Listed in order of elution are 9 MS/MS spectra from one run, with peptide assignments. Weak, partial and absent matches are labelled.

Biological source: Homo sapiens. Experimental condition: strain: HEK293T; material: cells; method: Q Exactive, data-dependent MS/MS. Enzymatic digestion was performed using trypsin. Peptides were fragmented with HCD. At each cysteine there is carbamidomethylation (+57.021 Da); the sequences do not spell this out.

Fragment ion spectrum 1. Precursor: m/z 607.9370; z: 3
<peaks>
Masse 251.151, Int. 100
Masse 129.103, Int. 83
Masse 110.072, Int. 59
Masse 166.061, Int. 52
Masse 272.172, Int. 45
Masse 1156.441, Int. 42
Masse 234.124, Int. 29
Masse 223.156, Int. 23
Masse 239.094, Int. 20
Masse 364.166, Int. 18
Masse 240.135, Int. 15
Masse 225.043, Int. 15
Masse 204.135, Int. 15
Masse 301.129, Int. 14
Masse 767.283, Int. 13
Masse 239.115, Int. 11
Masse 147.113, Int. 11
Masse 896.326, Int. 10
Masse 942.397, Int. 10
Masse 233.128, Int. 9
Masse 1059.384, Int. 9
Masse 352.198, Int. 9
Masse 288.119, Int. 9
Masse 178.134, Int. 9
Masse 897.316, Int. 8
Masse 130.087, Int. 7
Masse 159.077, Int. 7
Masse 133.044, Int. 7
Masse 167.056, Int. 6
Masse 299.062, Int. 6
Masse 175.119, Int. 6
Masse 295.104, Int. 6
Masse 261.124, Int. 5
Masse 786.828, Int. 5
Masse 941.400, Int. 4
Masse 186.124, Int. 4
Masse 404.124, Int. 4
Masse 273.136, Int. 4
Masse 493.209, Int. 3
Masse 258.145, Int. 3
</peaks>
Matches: {"IHTGEKPYQ[Deamidated]CNECGK": "speculative", "LHTGEKPYQ[Deamidated]CNECGK": "speculative"}
The sequence fits with Ile and with Leu.
Fragment assignments, taking the likeliest candidate: 251.151 (b2); 129.103 (y1-H2O); 110.072 (imm H); 1156.441 (y9); 223.156 (a2); 364.166 (y3); 240.135 (internal-EK-H2O); 204.135 (y2); 767.283 (y6); 239.115 (internal-HT); 147.113 (y1); 896.326 (y7); 233.128 (internal-PY-CO); 1059.384 (y8); 352.198 (b3); 288.119 (internal-TGE); 130.087 (y1-NH3); 159.077 (internal-TG); 133.044 (imm C(cam)); 261.124 (internal-PY); 186.124 (y2-H2O); 404.124 (internal-Q[Deamidated]CN); 493.209 (y4); 258.145 (internal-EK)

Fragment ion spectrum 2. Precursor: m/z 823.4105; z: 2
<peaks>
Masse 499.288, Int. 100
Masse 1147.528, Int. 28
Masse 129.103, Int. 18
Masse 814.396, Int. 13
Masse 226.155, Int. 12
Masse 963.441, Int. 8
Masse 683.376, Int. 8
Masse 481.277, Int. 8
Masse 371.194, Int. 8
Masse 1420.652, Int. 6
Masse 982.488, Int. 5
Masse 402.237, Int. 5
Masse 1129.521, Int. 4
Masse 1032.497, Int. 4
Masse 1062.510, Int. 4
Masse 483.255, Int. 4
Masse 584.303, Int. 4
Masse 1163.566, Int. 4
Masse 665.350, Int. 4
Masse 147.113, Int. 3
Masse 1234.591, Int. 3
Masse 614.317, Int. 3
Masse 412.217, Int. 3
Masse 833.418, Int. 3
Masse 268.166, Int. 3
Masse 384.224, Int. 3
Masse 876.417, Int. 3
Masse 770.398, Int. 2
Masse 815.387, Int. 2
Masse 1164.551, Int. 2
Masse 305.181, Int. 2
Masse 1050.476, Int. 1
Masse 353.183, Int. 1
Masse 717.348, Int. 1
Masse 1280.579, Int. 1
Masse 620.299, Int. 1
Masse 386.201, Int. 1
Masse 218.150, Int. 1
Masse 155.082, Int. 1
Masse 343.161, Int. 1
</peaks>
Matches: {"PKGEATVSFDDPPSAK": "firm"}
Fragment assignments: 499.288 (y5); 1147.528 (b11); 129.103 (y1-H2O); 814.396 (parent-H2O²⁺); 226.155 (b2); 963.441 (y9); 683.376 (b7); 481.277 (y5-H2O); 1420.652 (y14); 402.237 (y4); 1129.521 (b11-H2O); 1032.497 (b10); 1062.510 (y10); 483.255 (b5); 584.303 (b6); 1163.566 (y11); 665.350 (b7-H2O); 147.113 (y1); 1234.591 (y12); 614.317 (y6); 412.217 (b4); 384.224 (y4-H2O); 876.417 (y8); 770.398 (b8); 305.181 (y3); 353.183 (internal-PPSA); 386.201 (internal-KGEA); 218.150 (y2)

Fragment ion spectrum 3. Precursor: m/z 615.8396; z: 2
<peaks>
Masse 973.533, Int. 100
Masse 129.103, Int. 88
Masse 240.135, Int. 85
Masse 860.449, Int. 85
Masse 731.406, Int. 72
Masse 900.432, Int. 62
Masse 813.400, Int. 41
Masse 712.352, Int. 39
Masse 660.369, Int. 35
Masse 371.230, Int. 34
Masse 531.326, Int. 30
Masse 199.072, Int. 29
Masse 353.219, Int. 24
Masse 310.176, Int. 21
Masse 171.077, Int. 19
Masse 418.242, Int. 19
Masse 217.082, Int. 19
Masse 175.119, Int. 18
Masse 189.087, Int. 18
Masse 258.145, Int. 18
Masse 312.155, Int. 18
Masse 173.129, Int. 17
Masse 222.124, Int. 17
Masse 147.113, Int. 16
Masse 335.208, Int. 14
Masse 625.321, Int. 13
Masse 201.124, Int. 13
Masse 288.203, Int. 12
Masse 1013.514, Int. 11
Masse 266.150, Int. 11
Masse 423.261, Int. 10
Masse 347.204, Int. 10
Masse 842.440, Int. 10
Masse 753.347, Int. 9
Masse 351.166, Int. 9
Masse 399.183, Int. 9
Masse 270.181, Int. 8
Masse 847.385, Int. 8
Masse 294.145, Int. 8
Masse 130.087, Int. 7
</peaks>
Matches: {"EKLEAELATAR": "firm"}
Fragment assignments: 973.533 (y9); 240.135 (b2-H2O); 860.449 (y8); 731.406 (y7); 660.369 (y6); 371.230 (b3); 531.326 (y5); 353.219 (b3-H2O); 418.242 (y4); 175.119 (y1); 258.145 (b2); 347.204 (y3); 842.440 (y8-H2O)
Likely co-fragmented peptide: ESLSTSSDLYK [z=2] - 147.113 (y1); 217.082 (b2); 310.176 (y2); 423.261 (y3); 625.321 (y5); 712.352 (y6); 813.400 (y7); 900.432 (y8); 1013.514 (y9)

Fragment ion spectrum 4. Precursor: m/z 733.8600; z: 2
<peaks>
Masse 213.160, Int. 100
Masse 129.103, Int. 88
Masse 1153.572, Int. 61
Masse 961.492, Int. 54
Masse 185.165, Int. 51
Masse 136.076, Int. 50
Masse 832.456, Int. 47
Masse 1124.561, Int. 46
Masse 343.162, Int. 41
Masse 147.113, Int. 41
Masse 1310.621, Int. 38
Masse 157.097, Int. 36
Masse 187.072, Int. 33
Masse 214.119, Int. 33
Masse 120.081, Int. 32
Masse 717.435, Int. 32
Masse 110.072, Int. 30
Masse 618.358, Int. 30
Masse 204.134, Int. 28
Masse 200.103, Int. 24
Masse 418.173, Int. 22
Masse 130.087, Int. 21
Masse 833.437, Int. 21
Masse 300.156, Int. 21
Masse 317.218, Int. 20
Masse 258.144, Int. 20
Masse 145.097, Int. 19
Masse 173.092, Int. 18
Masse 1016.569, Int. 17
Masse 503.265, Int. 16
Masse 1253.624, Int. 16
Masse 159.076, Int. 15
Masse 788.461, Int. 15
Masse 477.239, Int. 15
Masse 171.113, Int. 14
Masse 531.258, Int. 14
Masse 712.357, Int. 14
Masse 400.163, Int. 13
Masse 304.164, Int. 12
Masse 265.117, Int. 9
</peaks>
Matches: {"[Carbamyl]-LGEYEDVSRVEK": "firm"}
Fragment assignments: 129.103 (a1); 961.492 (y8); 136.076 (imm Y); 832.456 (y7); 1124.561 (y9); 343.162 (b3); 147.113 (y1); 1310.621 (y11); 157.097 (b1); 187.072 (internal-GE); 214.119 (b2); 618.358 (y5); 130.087 (y1-NH3); 258.144 (y2-H2O); 159.076 (internal-GE-CO)

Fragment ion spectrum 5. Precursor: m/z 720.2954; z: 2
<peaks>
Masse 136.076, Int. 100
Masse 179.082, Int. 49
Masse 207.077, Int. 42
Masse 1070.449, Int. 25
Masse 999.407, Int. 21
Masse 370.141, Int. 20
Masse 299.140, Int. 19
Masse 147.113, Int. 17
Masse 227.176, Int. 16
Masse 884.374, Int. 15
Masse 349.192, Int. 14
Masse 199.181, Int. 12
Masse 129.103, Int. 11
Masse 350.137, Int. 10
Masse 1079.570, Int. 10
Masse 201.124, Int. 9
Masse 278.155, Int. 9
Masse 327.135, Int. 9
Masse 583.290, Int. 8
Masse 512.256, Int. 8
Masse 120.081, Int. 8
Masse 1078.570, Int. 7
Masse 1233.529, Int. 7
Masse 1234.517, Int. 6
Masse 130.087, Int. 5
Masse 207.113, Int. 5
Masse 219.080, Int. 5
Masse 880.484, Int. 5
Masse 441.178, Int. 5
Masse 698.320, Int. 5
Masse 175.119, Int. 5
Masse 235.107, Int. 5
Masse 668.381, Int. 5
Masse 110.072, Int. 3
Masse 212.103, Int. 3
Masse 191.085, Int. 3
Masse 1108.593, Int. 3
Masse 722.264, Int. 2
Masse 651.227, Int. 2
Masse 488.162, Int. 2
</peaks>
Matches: {"[Carbamyl]-YYADGEDAYAMK": "firm"}
Fragment assignments: 136.076 (imm Y); 179.082 (a1); 207.077 (b1); 1070.449 (y10); 999.407 (y9); 370.141 (b2); 147.113 (y1); 349.192 (y3); 129.103 (y1-H2O); 350.137 (internal-YAD); 278.155 (y2); 583.290 (y5); 512.256 (y4); 130.087 (y1-NH3); 207.113 (internal-YA-CO); 441.178 (b3); 698.320 (y6); 235.107 (internal-YA)

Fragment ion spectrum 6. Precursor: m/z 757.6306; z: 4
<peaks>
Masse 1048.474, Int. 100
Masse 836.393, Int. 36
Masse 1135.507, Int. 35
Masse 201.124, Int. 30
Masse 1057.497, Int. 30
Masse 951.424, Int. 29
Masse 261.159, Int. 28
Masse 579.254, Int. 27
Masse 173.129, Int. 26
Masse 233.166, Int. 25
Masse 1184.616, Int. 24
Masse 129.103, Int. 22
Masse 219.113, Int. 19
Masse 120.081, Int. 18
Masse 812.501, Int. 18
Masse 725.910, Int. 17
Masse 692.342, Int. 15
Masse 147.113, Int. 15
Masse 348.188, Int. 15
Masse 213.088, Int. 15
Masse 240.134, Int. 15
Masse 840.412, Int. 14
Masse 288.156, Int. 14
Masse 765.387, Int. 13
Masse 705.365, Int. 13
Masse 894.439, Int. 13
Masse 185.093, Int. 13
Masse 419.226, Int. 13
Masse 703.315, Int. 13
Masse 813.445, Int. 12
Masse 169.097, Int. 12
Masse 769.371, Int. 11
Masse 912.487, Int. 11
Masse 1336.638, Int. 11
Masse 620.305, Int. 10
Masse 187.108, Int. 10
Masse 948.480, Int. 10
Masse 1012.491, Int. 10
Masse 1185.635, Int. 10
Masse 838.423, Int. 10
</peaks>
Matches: {"[Carbamyl]-LKTNHIGHTGYLNTVTVSPDGSLCASGGK": "good"}
Fragment assignments: 1048.474 (y11); 836.393 (y9); 1135.507 (y12); 201.124 (internal-TV); 951.424 (y10); 261.159 (y3); 579.254 (y6); 173.129 (internal-TV-CO); 129.103 (a1); 692.342 (y7); 147.113 (y1); 348.188 (y4); 213.088 (internal-PD); 288.156 (internal-TVS); 185.093 (internal-SP); 419.226 (y5); 187.108 (y2-NH3); 838.423 (b15-NH3²⁺)

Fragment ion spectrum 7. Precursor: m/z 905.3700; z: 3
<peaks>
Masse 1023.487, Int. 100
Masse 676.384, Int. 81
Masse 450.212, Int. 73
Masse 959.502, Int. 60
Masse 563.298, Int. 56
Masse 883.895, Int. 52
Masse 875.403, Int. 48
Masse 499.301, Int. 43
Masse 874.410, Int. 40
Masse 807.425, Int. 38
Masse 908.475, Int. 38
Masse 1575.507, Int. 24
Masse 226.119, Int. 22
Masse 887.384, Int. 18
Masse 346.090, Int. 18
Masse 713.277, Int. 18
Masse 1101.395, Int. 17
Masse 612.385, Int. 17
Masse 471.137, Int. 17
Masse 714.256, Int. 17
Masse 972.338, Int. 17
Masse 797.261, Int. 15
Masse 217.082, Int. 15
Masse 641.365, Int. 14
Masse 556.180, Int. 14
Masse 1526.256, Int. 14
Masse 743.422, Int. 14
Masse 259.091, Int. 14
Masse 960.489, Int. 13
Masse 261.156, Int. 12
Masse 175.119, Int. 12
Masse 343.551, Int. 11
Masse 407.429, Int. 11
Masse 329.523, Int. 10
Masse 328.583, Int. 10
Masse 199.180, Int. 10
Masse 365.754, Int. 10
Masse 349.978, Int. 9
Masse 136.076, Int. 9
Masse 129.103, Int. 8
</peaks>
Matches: {"QKDEDDEEEEDDDVDTMLIM[Oxidation]QR": "good"}
Fragment assignments: 1023.487 (y8); 676.384 (y5); 450.212 (y3); 959.502 (y8-CH4SO); 563.298 (y4); 499.301 (y4-CH4SO); 807.425 (y6); 908.475 (y7); 1575.507 (b13-NH3); 346.090 (internal-DDD); 713.277 (b6-H2O); 1101.395 (b9-NH3); 612.385 (y5-CH4SO); 714.256 (b6-NH3); 972.338 (b8-NH3); 217.082 (internal-DT); 743.422 (y6-CH4SO); 259.091 (internal-EE); 175.119 (y1)

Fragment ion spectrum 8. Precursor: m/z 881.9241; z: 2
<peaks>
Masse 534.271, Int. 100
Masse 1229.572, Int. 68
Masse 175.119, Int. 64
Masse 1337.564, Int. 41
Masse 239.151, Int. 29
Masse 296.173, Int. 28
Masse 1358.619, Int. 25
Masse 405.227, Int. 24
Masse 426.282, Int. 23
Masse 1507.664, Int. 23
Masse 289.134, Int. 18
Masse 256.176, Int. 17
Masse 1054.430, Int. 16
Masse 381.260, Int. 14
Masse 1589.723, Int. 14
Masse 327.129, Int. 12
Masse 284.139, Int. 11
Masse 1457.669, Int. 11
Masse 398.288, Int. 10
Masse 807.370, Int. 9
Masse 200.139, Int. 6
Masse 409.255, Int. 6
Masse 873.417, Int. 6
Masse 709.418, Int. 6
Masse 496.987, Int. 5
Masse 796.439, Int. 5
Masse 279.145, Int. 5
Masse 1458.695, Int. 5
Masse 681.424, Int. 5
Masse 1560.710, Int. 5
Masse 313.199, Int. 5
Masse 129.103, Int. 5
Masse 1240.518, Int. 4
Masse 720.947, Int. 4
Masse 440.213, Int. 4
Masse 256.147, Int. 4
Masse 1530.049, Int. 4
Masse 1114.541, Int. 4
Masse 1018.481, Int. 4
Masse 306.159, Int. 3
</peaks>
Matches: {"VRGLPWSCSADEVMR": "firm"}
Fragment assignments: 534.271 (y4); 1229.572 (b11); 175.119 (y1); 1337.564 (y11); 239.151 (b2-NH3); 296.173 (b3-NH3); 1358.619 (b12); 405.227 (y3); 426.282 (b4); 1507.664 (y13); 289.134 (y2-NH3); 256.176 (b2); 1054.430 (y9); 284.139 (internal-PW); 1457.669 (b13); 398.288 (a4); 807.370 (y7); 409.255 (b4-NH3); 873.417 (parent-NH3²⁺); 709.418 (b6); 796.439 (b7); 681.424 (a6); 313.199 (b3); 1240.518 (y10); 1114.541 (b10); 306.159 (y2)

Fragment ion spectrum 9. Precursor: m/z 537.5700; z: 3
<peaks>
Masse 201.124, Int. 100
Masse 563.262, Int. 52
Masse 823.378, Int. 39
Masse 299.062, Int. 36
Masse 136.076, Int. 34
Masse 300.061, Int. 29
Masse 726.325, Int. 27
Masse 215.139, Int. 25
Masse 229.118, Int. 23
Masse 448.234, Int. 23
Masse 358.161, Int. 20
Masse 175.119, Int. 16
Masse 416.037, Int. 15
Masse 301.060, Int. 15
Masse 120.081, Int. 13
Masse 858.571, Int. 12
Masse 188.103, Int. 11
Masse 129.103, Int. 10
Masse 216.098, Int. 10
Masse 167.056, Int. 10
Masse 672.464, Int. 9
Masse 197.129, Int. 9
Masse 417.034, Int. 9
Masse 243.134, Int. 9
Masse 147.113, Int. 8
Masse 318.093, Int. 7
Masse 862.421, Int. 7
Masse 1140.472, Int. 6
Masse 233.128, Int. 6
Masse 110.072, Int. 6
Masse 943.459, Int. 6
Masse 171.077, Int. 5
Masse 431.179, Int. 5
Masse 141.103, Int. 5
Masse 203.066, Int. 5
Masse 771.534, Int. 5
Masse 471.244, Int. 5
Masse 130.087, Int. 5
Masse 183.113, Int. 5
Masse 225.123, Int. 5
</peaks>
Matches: {"DIELSDDPYDCIR": "good"}
Fragment assignments: 201.124 (a2); 563.262 (y4); 823.378 (y6); 136.076 (imm Y); 726.325 (y5); 215.139 (internal-IE-CO); 229.118 (b2); 448.234 (y3); 358.161 (b3); 175.119 (y1); 243.134 (internal-IE); 318.093 (internal-SDD); 1140.472 (y9); 431.179 (internal-LSDD); 203.066 (internal-SD); 471.244 (b4); 225.123 (internal-IE-H2O)